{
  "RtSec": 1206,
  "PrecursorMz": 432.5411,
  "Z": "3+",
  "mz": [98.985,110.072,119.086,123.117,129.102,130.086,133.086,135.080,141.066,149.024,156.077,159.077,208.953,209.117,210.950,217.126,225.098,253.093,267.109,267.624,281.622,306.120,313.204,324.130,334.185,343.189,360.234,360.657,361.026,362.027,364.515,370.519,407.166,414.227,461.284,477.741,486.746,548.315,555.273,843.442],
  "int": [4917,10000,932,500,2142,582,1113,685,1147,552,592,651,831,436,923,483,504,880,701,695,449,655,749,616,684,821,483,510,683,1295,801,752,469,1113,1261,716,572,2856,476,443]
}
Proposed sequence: ADHEGTHSTKRG - 99%
Monoisotopic mass: 1294.6014 Da
Precursor error: +0.0 ppm
Matched intensity: 51%
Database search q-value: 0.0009
Protein: Fibrinogen alpha chain (FGA, P02671)
Residues: 611-622
Protein's organism: Homo sapiens
Observed mass: 1294.601 Da
Assigned peaks:
110.072 H immonium
159.077 a2
225.098 int. HS
253.093 int. DH
267.109 int. HE
306.120 b6^2
324.130 b3
334.185 y6-H2O^2
343.189 y6^2
360.234 y3
370.519 y10^3
461.284 y4
477.741 y9-H2O^2
486.746 y9^2
548.315 y5
555.273 y10^2
843.442 y8

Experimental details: Sample source (organism): Homo sapiens. Sample details: material: urine; method: CE-MS/MS, Orbitrap Velos, positive mode, HCD. Protease treatment was omitted before the peptides were measured.